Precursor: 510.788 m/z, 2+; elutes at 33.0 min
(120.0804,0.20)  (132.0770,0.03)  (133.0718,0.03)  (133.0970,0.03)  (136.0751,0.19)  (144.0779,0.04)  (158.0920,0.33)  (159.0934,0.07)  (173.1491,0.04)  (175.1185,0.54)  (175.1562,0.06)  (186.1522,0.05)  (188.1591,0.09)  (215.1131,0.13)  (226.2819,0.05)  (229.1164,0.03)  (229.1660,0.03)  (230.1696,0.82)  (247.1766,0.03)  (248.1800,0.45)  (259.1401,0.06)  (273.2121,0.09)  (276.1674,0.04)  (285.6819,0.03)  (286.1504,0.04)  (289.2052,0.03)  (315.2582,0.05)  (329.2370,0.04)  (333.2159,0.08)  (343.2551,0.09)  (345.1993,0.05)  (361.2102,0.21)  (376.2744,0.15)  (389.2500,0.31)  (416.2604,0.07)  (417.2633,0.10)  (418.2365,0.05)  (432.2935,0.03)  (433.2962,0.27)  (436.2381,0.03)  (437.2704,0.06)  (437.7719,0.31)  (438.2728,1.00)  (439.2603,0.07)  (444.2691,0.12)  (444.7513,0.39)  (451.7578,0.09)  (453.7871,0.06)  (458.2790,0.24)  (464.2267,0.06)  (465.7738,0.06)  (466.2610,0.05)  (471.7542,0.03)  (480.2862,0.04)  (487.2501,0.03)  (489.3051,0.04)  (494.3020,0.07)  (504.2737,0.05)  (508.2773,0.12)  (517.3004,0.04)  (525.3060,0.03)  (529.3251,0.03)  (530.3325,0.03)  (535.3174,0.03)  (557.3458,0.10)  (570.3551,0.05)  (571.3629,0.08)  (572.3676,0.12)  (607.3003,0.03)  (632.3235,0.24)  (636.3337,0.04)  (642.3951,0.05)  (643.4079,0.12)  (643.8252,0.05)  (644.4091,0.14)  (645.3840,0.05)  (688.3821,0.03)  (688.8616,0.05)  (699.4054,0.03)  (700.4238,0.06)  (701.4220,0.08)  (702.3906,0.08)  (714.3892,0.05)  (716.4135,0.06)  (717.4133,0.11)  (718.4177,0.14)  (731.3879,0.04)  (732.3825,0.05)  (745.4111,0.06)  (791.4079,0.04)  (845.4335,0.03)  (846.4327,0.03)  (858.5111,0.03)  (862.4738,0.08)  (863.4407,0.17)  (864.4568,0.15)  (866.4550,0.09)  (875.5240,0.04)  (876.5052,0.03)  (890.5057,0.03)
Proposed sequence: [+229.1629]-MGVN[+0.9840]LTR (prob. 99%)
Modified residues: a TMT 6/10/11-plex tag on the N-terminus and deamidation on N4
Chemical formula: C40[13C]4H78N11[15N]O13S
Matched intensity: 28%
Backbone bonds with an ion: 5 of 6
Protein match: Pyrroline-5-carboxylate reductase 2 (PYCR2, Q96C36)
Protein positions: 48-54
Species: Homo sapiens
Precursor neutral mass: 1019.561 Da
Annotation: 175.1185 (y1 +R); 276.1674 (y2 +T); 389.2500 (y3 +L); 504.2737 (y4 +N[+0.9840]); 361.2102 (b1 +[+229.1629]-M); 517.3004 (b3 +GV); 632.3235 (b4 +N[+0.9840]); 745.4111 (b5 +L); 158.0920 (y1-NH3); 259.1401 (y2-NH3); 487.2501 (y4-NH3); 333.2159 (a1); 489.3051 (a3); 717.4133 (a5); 230.1696 (intact tag); 159.0934 (y1-NH3 13C)

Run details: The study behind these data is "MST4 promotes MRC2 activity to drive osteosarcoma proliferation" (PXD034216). The sample is from Homo sapiens. Protease: trypsin. MS/MS on Orbitrap Fusion, fragmentation by HCD.